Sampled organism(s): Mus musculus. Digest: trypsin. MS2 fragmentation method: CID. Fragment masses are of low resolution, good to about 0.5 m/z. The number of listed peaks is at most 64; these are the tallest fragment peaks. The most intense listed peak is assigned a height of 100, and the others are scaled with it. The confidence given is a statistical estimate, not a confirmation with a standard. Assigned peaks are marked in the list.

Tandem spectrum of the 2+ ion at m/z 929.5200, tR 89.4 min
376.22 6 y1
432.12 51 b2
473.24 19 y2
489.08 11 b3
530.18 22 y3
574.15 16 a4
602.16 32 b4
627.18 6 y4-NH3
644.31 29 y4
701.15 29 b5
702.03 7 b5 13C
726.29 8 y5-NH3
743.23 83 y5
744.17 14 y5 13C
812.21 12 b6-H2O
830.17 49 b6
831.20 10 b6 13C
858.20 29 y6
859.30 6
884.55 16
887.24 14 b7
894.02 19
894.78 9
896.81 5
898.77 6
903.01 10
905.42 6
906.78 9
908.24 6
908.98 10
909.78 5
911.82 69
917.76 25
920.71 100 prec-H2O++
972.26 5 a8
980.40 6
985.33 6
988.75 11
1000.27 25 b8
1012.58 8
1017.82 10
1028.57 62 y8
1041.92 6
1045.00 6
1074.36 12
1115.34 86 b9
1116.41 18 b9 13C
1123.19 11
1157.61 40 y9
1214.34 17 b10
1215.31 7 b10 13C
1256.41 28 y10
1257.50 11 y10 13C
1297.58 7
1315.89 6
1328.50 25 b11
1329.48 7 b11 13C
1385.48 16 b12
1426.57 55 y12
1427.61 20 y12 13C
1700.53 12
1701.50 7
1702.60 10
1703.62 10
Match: (tmt)-SDGIVEGIDVNGPK(tmt) (99%)
Monoisotopic mass: 1857.0249 Da
Error: +0.3 ppm
Backbone bonds with an ion: 12 of 13
Taxon: Mus musculus
Precursor neutral mass: 1857.025 Da